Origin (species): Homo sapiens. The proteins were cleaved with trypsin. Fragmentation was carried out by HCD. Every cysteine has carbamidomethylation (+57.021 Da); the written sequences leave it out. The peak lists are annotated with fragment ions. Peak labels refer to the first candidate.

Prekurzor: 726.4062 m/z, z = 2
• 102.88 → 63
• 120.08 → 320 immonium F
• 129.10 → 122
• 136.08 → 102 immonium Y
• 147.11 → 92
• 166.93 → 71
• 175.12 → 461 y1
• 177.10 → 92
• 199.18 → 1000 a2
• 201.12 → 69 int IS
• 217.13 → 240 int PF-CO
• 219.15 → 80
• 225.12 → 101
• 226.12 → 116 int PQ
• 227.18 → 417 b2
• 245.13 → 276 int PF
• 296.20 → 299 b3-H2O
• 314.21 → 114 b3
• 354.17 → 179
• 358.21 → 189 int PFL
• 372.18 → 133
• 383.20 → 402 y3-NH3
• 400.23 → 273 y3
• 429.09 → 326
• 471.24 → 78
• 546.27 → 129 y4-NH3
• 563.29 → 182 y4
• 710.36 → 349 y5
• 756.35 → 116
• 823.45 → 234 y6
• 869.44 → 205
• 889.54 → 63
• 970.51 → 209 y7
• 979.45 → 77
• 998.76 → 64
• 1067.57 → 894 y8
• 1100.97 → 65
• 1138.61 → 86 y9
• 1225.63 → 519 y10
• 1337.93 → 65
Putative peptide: LISAPFLFYPQR [0.99]
PTMs: none | Calculated monoisotopic mass: 1450.7973 Da | Mass error: +0.4 ppm | Bond coverage: 9 of 11 | From protein: Galectin-12 (LGALS12, Q96DT0) | Protein positions: 274-285 | Species: Homo sapiens | Precursor neutral mass: 1450.798 Da